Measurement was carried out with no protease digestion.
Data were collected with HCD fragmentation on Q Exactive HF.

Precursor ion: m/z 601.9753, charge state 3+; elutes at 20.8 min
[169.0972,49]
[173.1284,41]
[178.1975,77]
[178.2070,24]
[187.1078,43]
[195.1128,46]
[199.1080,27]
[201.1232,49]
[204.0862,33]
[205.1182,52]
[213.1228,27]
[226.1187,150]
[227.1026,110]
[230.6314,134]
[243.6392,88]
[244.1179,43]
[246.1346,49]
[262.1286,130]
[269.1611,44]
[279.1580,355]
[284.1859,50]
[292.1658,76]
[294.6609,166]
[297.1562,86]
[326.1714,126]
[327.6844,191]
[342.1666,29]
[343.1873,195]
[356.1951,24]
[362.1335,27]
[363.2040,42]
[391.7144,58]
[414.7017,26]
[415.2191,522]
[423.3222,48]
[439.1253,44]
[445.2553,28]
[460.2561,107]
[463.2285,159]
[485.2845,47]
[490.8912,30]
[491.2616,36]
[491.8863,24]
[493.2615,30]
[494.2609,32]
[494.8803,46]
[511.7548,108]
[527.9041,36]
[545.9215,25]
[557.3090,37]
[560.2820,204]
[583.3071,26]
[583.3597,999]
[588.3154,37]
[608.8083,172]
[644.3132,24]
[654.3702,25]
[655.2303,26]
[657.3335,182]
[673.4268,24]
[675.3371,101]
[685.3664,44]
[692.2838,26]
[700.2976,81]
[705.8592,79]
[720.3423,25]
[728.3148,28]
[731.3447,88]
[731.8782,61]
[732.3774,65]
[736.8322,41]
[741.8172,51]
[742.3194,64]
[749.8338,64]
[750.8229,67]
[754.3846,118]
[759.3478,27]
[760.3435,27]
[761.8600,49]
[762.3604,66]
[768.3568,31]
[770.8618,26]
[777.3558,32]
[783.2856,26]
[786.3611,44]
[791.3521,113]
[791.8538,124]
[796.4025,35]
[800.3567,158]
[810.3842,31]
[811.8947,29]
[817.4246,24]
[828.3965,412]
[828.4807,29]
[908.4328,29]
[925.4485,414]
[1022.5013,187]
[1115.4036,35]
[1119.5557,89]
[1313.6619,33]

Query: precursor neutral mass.
Neutral mass = 3 × (m/z − 1.00728) = 1802.904 Da.

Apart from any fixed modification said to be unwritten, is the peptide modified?
No, there is none to report.

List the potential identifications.
GAPAPPPPPPPPSGGRPNSG, near certain, 99%

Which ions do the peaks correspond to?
{"226.1187": "b3", "269.1611": "a4", "292.1658": "int PPP", "297.1562": "b4", "363.2040": "int PAPP", "414.7017": "y9++", "460.2561": "int PAPPP", "463.2285": "y10++", "491.2616": "b6", "511.7548": "y11++", "557.3090": "int PAPPPP", "560.2820": "y12++", "588.3154": "b7", "608.8083": "y13++", "644.3132": "y7", "657.3335": "y14++", "685.3664": "b8", "705.8592": "y15++", "731.3447": "y8", "754.3846": "y16++", "810.3842": "y9-H2O", "828.3965": "y9", "925.4485": "y10", "1022.5013": "y11", "1119.5557": "y12", "1313.6619": "y14"}

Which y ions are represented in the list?
y7, y8, y9, y10, y11, y12, y13, y14, y15 and y16.

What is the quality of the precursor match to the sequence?
The computed m/z is 601.9761; the error is therefore -1.3 ppm.

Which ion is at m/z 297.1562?
Identity of m/z 297.1562: b4 - the first 4 residues (GAPA), charge 1+.

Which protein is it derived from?
Formin-like protein (C7BGM9), residues 709 to 728.